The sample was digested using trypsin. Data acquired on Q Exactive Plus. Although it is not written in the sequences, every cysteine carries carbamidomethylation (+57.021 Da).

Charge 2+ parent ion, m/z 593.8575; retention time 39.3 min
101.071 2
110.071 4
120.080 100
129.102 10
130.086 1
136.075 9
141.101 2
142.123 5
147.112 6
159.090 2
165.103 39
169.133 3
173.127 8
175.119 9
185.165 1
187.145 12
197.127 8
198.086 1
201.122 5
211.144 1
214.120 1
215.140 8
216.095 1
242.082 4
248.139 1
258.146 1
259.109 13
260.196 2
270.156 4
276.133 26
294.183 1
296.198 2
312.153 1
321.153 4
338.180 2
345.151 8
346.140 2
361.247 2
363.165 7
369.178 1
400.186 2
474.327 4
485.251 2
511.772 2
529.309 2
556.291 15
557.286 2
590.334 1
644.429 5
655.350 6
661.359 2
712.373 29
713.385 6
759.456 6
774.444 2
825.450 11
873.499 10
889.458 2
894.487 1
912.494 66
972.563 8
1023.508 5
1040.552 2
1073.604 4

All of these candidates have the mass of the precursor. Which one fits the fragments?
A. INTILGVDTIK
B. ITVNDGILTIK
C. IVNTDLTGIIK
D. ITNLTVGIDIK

The answer is ITVNDGILTIK, option B. Matched b and y ions stand at 4 for A, 11 for B, 5 for C and 5 for D.

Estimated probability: 0.99
Peak labels: 129.10 y1-H2O; 130.09 y1-NH3; 147.11 y1; 187.15 a2; 197.13 b2-H2O; 215.14 b2; 260.20 y2; 296.20 b3-H2O; 361.25 y3; 474.33 y4; 644.43 y6; 713.39 b7; 759.46 y7; 873.50 y8; 972.56 y9; 1073.60 y10